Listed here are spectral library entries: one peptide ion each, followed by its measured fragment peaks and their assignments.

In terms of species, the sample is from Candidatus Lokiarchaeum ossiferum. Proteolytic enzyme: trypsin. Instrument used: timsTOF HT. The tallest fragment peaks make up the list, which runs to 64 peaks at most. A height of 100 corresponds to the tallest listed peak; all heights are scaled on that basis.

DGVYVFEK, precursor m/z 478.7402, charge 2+
m/z:209.0880; ab:4 / m/z:225.1204; ab:3 / m/z:226.1155; ab:2 / m/z:230.1489; ab:3
m/z:235.1428; ab:3 / m/z:244.1355; ab:3 / m/z:255.1453; ab:3 / m/z:258.1435; ab:4; ion:y2-H2O
m/z:260.1980; ab:3 / m/z:263.1360; ab:15 / m/z:276.1482; ab:3 / m/z:312.1447; ab:5
m/z:314.1546; ab:3 / m/z:343.6935; ab:3 / m/z:365.6964; ab:3 / m/z:369.1357; ab:5
m/z:374.1707; ab:3 / m/z:380.6627; ab:4 / m/z:401.1723; ab:3 / m/z:410.2066; ab:11; ion:int YVF
m/z:417.2649; ab:3 / m/z:423.2231; ab:39; ion:y3 / m/z:424.2361; ab:3 / m/z:425.2136; ab:3
m/z:435.1872; ab:4; ion:b4 / m/z:457.7710; ab:4 / m/z:458.2501; ab:4 / m/z:469.7388; ab:3; ion:precursor-H2O^2+
m/z:474.3079; ab:3 / m/z:476.2628; ab:3 / m/z:494.7871; ab:3 / m/z:496.2378; ab:3
m/z:500.2277; ab:3 / m/z:511.2623; ab:3 / m/z:511.5526; ab:3 / m/z:515.7681; ab:3
m/z:522.2880; ab:13; ion:y4 / m/z:522.3021; ab:3 / m/z:534.2588; ab:3; ion:b5 / m/z:538.3029; ab:3
m/z:539.2606; ab:2 / m/z:571.3371; ab:10 / m/z:581.3228; ab:3 / m/z:584.3008; ab:6
m/z:616.3559; ab:3 / m/z:645.3768; ab:3 / m/z:667.3394; ab:4; ion:y5-H2O / m/z:671.3605; ab:3
m/z:685.3527; ab:100; ion:y5 / m/z:687.3733; ab:5 / m/z:694.3341; ab:3 / m/z:728.4274; ab:4
m/z:749.3569; ab:4 / m/z:757.4012; ab:8 / m/z:784.4147; ab:3 / m/z:784.4257; ab:6; ion:y6
m/z:785.4286; ab:7 / m/z:828.4363; ab:4 / m/z:842.4522; ab:3 / m/z:844.4642; ab:4
m/z:851.4243; ab:4 / m/z:852.4215; ab:6 / m/z:860.4711; ab:5 / m/z:893.4595; ab:3
Assignment confidence: 0.99

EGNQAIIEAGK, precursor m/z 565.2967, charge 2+
m/z:204.1292; ab:8 / m/z:227.0803; ab:3 / m/z:240.1371; ab:3 / m/z:275.1684; ab:23; ion:y3
m/z:283.1016; ab:17; ion:b3-H2O / m/z:284.1013; ab:4 / m/z:300.1268; ab:10; ion:int GNQ / m/z:301.1137; ab:4; ion:b3
m/z:337.1143; ab:4 / m/z:384.1524; ab:4 / m/z:386.2024; ab:7; ion:y4-H2O / m/z:387.2002; ab:6
m/z:394.1294; ab:4 / m/z:394.1385; ab:7 / m/z:404.2146; ab:48; ion:y4 / m/z:406.2387; ab:5; ion:y8-H2O^2+
m/z:409.2375; ab:3 / m/z:411.1602; ab:27; ion:b4-H2O / m/z:420.1521; ab:8 / m/z:429.1725; ab:7; ion:b4
m/z:437.1819; ab:11 / m/z:438.1566; ab:5 / m/z:448.1461; ab:11 / m/z:454.7489; ab:6
m/z:455.1882; ab:4 / m/z:455.2355; ab:8 / m/z:464.2538; ab:4 / m/z:465.1728; ab:21
m/z:466.1569; ab:3 / m/z:482.1987; ab:30; ion:b5-H2O / m/z:483.1808; ab:14; ion:b5-NH3 / m/z:500.2087; ab:10; ion:b5
m/z:502.7624; ab:4 / m/z:517.2968; ab:100; ion:y5 / m/z:518.2839; ab:5 / m/z:533.2372; ab:6
m/z:547.2836; ab:5 / m/z:547.7769; ab:11 / m/z:548.2527; ab:4 / m/z:550.2606; ab:8
m/z:556.7866; ab:15; ion:precursor-NH3^2+ / m/z:569.2783; ab:5 / m/z:578.2487; ab:7 / m/z:578.2599; ab:5
m/z:579.2368; ab:4 / m/z:595.2828; ab:17; ion:b6-H2O / m/z:613.2903; ab:6; ion:b6 / m/z:630.3795; ab:68; ion:y6
m/z:632.3785; ab:3 / m/z:640.3664; ab:5 / m/z:641.3694; ab:6 / m/z:701.4182; ab:89; ion:y7
m/z:701.4373; ab:5 / m/z:708.3694; ab:6; ion:b7-H2O / m/z:812.4360; ab:7 / m/z:812.4512; ab:14; ion:y8-NH3
m/z:812.4735; ab:4 / m/z:829.4752; ab:29; ion:y8 / m/z:831.4731; ab:7 / m/z:943.5153; ab:6; ion:y9
m/z:943.5321; ab:8 / m/z:944.5261; ab:10 / m/z:1000.5557; ab:5 / m/z:1011.5160; ab:4
Assignment confidence: 0.99